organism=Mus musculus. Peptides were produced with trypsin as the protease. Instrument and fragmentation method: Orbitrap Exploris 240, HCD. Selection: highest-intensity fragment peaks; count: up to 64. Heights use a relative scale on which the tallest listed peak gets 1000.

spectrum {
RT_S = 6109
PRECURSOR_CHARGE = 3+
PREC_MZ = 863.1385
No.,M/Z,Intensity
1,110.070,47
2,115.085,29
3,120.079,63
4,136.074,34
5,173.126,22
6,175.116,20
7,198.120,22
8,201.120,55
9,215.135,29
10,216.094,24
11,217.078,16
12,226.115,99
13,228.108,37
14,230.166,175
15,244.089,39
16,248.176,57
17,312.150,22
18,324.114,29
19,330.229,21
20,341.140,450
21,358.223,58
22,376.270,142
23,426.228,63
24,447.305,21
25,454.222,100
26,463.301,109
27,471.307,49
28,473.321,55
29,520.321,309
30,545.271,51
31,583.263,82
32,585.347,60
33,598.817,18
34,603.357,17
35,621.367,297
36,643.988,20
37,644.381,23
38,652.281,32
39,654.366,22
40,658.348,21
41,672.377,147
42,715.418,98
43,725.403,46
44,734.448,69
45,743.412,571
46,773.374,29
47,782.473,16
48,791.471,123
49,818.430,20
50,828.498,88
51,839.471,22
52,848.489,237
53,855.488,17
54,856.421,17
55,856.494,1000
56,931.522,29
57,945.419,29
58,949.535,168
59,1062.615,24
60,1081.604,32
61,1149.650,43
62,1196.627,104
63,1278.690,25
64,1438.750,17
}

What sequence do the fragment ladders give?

Precursor m/z 863.1385, charge 3+, neutral mass 2586.394 Da.

Starting from water plus a proton (19.018), the y series reads from the C-terminus:
y1 376.270: +357.252 = K(+229.16)
y2 463.301: +87.031 = S
y3 520.321: +57.020 = G
y4 621.367: +101.046 = T
y5 734.448: +113.081 = L/I
y6 791.471: +57.023 = G
y7 848.489: +57.018 = G
y8 949.535: +101.046 = T
y9 1062.615: +113.080 = L/I
y10 1149.650: +87.035 = S
y11 1278.690: +129.040 = E
Intact peptide (MH+) less the final y ion: 1308.71 = an unassigned stretch

Beginning at a proton (1.007), read the b ions from the N-terminus:
b1 358.223: +357.216 = Q with the terminal +229.16
b2 471.307: +113.084 = L/I
b3 585.347: +114.040 = N
b4 672.377: +87.030 = S
b5 743.412: +71.035 = A
b6 856.494: +113.082 = L/I
b8 1081.604: +225.110 = a gap that may be P + Q (this step gives no order)
b9 1196.627: +115.023 = D
b11 1438.750: +242.123 = a gap that may be E + L/I (this step gives no order)

b 1196.627 plus y 1278.690 differs from the neutral mass plus two protons by 113.09 = L/I

That gives (+229.16)-QLNSAL<gap 225.110>DLESLTGGLTGSK(+229.16); these steps do not settle the rest. L is written for L/I.

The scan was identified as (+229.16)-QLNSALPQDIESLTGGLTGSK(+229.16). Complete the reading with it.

225.110: PQ, 225.111 by calculation
The peptide's calculated mass is 2586.427 Da.

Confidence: 0.99
Labelled peaks: 173.126: internal-SL-CO; 198.120: internal-PQ-CO; 201.120: internal-SL; 215.135: internal-LT; 216.094: internal-TGG; 217.078: internal-ES; 226.115: internal-PQ; 230.166: cleaved tag; 244.089: internal-QD; 330.229: a1+; 341.140: internal-PQD; 358.223: b1+; 376.270: y1+; 454.222: internal-LPQD; 463.301: y2+; 471.307: b2+; 520.321: y3+; 583.263: internal-PQDIE; 585.347: b3+; 603.357: y4-H2O+; 621.367: y4+; 644.381: a4+; 654.366: b4-H2O+; 672.377: b4+; 715.418: a5+; 725.403: b5-H2O+; 734.448: y5+; 743.412: b5+; 791.471: y6+; 828.498: a6+; 839.471: b6-NH3+; 848.489: y7+; 856.494: b6+; 931.522: y8-H2O+; 949.535: y8+; 1062.615: y9+; 1081.604: b8+; 1149.650: y10+; 1196.627: b9+; 1278.690: y11+; 1438.750: b11+